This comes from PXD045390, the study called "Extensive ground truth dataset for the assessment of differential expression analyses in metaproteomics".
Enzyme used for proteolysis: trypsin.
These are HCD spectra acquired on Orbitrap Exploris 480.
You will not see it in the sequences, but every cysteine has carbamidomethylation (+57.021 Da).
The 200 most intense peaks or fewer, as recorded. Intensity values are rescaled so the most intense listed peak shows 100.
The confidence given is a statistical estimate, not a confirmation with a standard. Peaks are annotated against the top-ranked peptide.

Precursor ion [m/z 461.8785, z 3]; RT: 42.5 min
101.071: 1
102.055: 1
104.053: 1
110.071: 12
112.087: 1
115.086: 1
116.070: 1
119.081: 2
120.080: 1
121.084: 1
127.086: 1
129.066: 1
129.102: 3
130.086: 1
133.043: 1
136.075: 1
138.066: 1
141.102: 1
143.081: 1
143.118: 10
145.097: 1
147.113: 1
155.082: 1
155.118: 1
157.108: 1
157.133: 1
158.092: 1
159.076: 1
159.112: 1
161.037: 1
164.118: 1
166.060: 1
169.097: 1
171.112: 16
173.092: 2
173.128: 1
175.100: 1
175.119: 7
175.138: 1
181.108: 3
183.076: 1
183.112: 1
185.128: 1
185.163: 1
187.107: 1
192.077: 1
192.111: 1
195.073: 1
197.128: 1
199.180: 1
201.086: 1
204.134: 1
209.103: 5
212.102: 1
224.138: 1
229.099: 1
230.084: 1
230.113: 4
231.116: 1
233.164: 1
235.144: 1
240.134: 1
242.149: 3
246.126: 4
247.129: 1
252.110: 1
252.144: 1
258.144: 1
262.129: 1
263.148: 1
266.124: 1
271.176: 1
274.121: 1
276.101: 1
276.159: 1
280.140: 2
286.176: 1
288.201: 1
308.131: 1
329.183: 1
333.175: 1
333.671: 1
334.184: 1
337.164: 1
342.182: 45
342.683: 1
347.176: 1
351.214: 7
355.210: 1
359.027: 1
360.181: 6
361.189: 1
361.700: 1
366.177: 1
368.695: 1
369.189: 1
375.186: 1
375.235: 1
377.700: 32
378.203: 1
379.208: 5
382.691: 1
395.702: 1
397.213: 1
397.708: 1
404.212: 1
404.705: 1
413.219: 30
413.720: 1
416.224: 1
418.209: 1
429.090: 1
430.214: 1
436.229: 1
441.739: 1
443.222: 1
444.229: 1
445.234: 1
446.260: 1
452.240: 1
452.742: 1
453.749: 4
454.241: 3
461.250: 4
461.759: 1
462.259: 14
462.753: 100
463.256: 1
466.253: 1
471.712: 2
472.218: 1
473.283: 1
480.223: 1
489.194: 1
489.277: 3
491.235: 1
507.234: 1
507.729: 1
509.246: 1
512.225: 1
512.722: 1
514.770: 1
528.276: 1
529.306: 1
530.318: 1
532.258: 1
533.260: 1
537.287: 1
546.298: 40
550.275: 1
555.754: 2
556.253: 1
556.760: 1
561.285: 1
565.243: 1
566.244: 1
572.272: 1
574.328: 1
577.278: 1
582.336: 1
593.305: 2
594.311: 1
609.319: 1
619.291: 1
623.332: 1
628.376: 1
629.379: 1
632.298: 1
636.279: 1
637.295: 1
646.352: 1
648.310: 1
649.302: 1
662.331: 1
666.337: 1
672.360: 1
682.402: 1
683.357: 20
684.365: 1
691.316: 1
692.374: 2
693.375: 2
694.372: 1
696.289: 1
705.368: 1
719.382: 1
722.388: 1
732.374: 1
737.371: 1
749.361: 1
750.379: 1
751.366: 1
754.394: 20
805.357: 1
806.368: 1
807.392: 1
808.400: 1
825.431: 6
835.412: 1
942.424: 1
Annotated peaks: 175.119 y1, 577.278 y4, 691.316 y5, 805.357 y6, 942.424 y7, 471.712 y7++, 507.234 y8++, 555.754 y9++, 274.121 b2, 157.108 y1-H2O, 158.092 y1-NH3, 444.229 y3-H2O, 133.043 a1, 246.126 a2, 110.071 imm H, 112.087 imm R-NH3, 247.129 a2 isotope, 472.218 y7++ isotope, 556.253 y9++ isotope
Suggested sequence: CLPAHNNDTWR (90%)
Intensity explained: 7%; Cleavages seen: 7 of 10; Observed mass: 1382.614 Da; Order not fixed by the main ion series: C1-L2, D8-W10
Probable co-eluting peptide: TQVISAM(ox)R, 2+, precursor 461.25. Ions: 230.113 b2, 329.183 b3, 480.223 y4, 593.305 y5, 692.374 y6